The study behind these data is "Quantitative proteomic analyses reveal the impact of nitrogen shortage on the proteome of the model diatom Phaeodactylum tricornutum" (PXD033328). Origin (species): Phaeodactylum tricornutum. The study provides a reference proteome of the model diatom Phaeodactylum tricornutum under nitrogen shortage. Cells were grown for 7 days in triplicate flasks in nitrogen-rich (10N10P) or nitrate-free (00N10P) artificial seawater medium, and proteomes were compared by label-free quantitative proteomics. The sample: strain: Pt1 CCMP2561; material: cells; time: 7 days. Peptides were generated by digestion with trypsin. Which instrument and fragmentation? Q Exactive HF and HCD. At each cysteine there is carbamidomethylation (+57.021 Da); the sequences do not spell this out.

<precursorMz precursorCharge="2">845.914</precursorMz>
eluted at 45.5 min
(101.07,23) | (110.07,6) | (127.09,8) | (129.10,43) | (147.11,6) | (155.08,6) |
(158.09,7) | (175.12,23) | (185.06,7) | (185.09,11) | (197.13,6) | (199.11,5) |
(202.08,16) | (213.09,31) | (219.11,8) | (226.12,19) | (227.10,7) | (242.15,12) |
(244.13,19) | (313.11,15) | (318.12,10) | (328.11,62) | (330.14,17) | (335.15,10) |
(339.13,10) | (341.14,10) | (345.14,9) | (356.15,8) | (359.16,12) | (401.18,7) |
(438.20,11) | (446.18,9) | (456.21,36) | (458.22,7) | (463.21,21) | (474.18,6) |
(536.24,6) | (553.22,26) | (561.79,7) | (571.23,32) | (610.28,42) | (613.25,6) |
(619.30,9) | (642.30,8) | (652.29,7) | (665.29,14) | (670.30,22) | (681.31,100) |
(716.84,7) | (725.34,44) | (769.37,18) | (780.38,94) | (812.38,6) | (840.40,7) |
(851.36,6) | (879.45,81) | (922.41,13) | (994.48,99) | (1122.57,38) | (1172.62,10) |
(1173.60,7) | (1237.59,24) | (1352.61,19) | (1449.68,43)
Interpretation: AGLPDDKDVVAFQCR (very high)
Mods: only the fixed ones | Calculated mass: 1689.8145 Da | Intensity explained: 73% | Cleavages seen: 12 of 14 | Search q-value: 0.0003 | Protein match: sulfate adenylyltransferase (PHATRDRAFT_42282, B7GA44) | Species: Phaeodactylum tricornutum | Observed mass: 1689.813 Da | Residues the ladder does not order: A1-L3
Interpreted peaks:
681.31 → y5
994.48 → y8
780.38 → y6
879.45 → y7
328.11 → internal PDD
725.34 → y12^2
1449.68 → y12
610.28 → y4
1122.57 → y9
456.21 → internal PDDK
571.23 → internal PDDKD
213.09 → internal PD
1237.59 → y10
101.07 → a2
175.12 → y1
670.30 → internal PDDKDV
463.21 → y3
1352.61 → y11
244.13 → internal DK
242.15 → b3
359.16 → internal DDK
185.09 → internal PD-CO
335.15 → y2
318.12 → y2-NH3
446.18 → y3-NH3
619.30 → y10^2
458.22 → internal DKDV
158.09 → y1-NH3
561.79 → y9^2
812.38 → b8
474.18 → internal DDKD